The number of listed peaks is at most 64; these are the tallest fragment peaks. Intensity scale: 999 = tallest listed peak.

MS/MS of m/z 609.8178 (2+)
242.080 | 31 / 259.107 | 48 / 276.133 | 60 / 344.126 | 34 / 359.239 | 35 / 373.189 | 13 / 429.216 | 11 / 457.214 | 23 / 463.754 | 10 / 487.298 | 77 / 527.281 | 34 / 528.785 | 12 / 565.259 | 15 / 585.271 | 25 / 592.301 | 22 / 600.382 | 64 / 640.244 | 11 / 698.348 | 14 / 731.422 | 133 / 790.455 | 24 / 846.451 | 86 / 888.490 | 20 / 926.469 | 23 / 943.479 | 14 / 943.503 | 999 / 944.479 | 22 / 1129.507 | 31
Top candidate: FQPDMLQIAR
Certainty: 99%
Chemical formula: C54H87N15O15S | Matched intensity: 88% | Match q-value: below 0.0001 | Protein match: Conserved coiled-coil domain protein (CCNA_03397, A0A0H3CBH5) | Residues: 42-51 | Organism: Caulobacter vibrioides | Order taken from the database: F1-Q2, I8-R10
Annotated peaks: 259.107 -> b2-NH3; 276.133 -> b2; 344.126 -> internal-PDM; 359.239 -> y3; 373.189 -> b3; 457.214 -> internal-PDML; 487.298 -> y4; 527.281 -> y9-H2O^2+; 585.271 -> internal-PDMLQ; 600.382 -> y5; 731.422 -> y6; 846.451 -> y7; 926.469 -> y8-NH3; 943.503 -> y8

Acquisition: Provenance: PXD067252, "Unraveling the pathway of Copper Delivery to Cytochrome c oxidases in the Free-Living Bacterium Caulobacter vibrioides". The sample is from Caulobacter vibrioides NA1000. Sample details: strain: NA1000; material: whole cells. The protein sample was treated with trypsin for digestion. Instrument: timsTOF Pro.